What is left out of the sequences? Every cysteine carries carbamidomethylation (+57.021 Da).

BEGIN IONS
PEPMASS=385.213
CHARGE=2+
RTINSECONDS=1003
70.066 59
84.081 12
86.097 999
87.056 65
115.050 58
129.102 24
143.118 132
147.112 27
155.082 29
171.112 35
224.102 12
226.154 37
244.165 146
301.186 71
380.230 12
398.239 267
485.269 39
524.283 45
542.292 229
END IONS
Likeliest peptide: GGLGSPGPK
Conf.: very strong, 99%
Elemental formula: C33H56N10O11 | Backbone bonds with an ion: 7 of 8 | Protein: Collagen alpha-1(III) chain (COL3A1, P02461) | Location: 732-740 | Residues whose order the peaks leave open: none
Assigned peaks: 86.10 [immonium L/I]; 398.24 [y4]; 542.29 [y6]; 244.17 [y2]; 143.12 [int GL-28]; 301.19 [y3]; 87.06 [a2]; 70.07 [immonium P]; 115.05 [b2]; 524.28 [y6-18]; 485.27 [y5]; 226.15 [y2-18]; 171.11 [int GL]; 155.08 [int PG]; 147.11 [y1]; 129.10 [y1-18]; 380.23 [y4-18]; 84.08 [immonium K-17]

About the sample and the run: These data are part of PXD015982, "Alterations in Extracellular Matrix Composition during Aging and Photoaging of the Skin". Sampled organism(s): Homo sapiens. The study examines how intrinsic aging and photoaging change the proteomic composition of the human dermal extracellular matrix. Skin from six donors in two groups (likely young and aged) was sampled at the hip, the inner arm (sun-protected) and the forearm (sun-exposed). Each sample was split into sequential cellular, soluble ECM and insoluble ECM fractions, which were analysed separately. Conditions of this sample: material: skin, hip. Protease used: trypsin. Acquisition was done on LTQ Orbitrap Velos.